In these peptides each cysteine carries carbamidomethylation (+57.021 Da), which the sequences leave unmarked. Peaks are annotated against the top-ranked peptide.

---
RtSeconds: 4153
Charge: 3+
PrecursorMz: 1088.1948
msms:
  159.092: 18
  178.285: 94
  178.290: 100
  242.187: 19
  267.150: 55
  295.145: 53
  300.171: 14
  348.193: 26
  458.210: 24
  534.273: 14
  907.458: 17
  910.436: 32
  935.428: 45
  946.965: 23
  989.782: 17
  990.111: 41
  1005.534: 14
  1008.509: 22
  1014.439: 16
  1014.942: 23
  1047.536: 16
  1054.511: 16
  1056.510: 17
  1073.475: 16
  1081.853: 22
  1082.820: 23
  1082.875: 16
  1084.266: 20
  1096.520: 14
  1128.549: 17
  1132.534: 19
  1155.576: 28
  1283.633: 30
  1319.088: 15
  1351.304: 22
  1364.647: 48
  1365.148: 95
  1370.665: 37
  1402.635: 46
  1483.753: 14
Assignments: 907.458 (y9) | 1008.509 (y10) | 1155.576 (y11) | 1283.633 (y13) | 1370.665 (y14) | 1483.753 (y15) | 1096.520 (b11) | 946.965 (b18(2+)) | 1054.511 (b21(2+)) | 242.187 (y2-H2O)
Likeliest peptide: EAEGSHIMLGAQNVDLNLSGAFTGETSAAMLK
Estimated probability: 60%
Other contenders: other (40%)
Neutral mass: 3261.563 Da

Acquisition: Organism(s): Escherichia coli. Sample conditions: fraction: peptide SEC fraction 6. Proteolysis was carried out with trypsin. Acquired on Orbitrap Fusion Lumos with HCD.